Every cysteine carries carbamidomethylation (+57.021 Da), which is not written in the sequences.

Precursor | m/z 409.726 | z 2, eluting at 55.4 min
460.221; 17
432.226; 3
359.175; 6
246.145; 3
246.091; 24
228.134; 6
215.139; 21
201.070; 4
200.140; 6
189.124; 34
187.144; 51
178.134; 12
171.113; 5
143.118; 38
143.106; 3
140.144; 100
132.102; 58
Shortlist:
* TLMNLGGL, almost certain, 99%
PTMs: none
Chemical formula: C35H63N9O11S
Calculated mass: 817.4368 Da
Explained intensity: 58%
Source protein: Transgelin-2 (TAGLN2, P37802)
Residues: 128-135
Measured neutral mass: 817.437 Da
Order taken from the database: T1-L2, M3-N4
Marked peaks: y(1) 132.102 | a(2) 187.144 | y(2) 189.124 | internal-MN 246.091 | b(2) 215.139 | b(4) 460.221 | internal-LMN 359.175 | y(3)-18 228.134 | y(2)-18 171.113 | y(3) 246.145 | a(4) 432.226

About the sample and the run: The biological material was derived from Homo sapiens. Sample conditions: strain: Hep3B; material: nuclear extract; genotype: stable Flag-OTUD5 overexpression; treatment: bait: Flag-OTUD5; medium: DMEM with 10% FBS; extract: anti-Flag M2 immunoprecipitation. The sample was digested using trypsin. The peptide ions were fragmented by HCD; the mass spectrometer was Q Exactive HF.